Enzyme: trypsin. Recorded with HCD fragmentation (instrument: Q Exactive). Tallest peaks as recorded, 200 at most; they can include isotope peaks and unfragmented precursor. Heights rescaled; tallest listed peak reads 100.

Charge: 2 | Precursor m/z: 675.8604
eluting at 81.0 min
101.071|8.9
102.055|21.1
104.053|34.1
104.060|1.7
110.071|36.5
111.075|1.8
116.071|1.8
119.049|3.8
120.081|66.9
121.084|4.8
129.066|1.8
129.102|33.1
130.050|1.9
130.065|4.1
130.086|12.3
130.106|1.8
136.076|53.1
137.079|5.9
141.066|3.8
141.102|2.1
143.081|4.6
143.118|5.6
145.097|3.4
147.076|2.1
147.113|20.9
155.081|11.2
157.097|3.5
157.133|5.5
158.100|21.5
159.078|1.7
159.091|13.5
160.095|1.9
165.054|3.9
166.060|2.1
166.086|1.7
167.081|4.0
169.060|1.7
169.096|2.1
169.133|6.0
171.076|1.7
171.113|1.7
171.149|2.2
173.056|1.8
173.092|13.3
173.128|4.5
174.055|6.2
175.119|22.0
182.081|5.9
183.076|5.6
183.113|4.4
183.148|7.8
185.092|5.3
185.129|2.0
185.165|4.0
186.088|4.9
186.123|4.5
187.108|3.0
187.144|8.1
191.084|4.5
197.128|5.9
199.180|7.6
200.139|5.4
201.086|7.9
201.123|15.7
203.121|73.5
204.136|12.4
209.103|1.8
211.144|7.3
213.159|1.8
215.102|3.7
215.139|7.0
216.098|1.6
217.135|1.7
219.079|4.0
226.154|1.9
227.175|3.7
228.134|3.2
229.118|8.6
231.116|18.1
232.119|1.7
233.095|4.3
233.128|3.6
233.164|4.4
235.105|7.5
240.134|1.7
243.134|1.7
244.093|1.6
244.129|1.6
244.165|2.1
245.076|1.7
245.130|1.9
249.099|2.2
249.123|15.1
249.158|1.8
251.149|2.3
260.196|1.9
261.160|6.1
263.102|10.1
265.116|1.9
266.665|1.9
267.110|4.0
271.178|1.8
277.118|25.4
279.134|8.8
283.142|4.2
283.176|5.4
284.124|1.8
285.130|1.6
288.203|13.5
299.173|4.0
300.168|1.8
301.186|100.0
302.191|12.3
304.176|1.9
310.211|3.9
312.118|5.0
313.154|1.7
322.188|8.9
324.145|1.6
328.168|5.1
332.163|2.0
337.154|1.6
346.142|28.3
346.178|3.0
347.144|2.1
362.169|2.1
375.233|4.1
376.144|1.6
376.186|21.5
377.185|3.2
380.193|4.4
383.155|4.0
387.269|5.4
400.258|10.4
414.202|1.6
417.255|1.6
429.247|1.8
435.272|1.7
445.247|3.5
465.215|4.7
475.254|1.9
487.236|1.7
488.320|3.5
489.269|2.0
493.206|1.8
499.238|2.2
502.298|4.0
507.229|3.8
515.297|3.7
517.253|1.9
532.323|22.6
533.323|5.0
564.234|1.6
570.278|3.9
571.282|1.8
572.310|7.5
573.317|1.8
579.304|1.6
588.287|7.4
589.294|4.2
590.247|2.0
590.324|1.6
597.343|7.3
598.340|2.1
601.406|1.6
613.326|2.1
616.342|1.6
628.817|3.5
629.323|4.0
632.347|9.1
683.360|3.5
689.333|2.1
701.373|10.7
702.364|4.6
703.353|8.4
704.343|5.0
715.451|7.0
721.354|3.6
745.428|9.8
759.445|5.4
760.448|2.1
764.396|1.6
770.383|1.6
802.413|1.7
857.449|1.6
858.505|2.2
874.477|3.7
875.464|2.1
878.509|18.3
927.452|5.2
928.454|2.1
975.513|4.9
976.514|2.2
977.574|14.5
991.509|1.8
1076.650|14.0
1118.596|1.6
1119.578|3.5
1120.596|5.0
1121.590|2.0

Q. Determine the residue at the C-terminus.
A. K (lysine).

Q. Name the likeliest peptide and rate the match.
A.
1. MVDFLLTMVPGK (0.99)

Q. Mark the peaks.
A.
  301.186 y3
  203.121 a2
  120.081 imm(F)
  104.053 imm(M)
  129.102 y1-H2O
  346.142 b3
  376.186 int(DFL)
  147.113 y1
  231.116 b2
  204.136 y2
  302.191 y3 iso1
  130.086 y1-NH3
  701.373 b6-H2O
  400.258 y4
  745.428 y7
  632.347 y6
  588.287 b5-H2O
  283.176 y3-H2O
  328.168 int(MVP)
  1120.596 y10
  121.084 imm(F) iso1
  465.215 a4
  186.123 y2-H2O
  589.294 b5-H2O iso1
  445.247 int(LTMV)
  346.178 int(LTM)
  187.108 y2-NH3
  858.505 y8
  347.144 b3 iso1
  362.169 int(VDF)
  489.269 int(DFLL)
  332.163 int(TMV)
  1121.590 y10 iso1
  475.254 int(VDFL)
  493.206 b4
  232.119 b2 iso1
  802.413 b7-H2O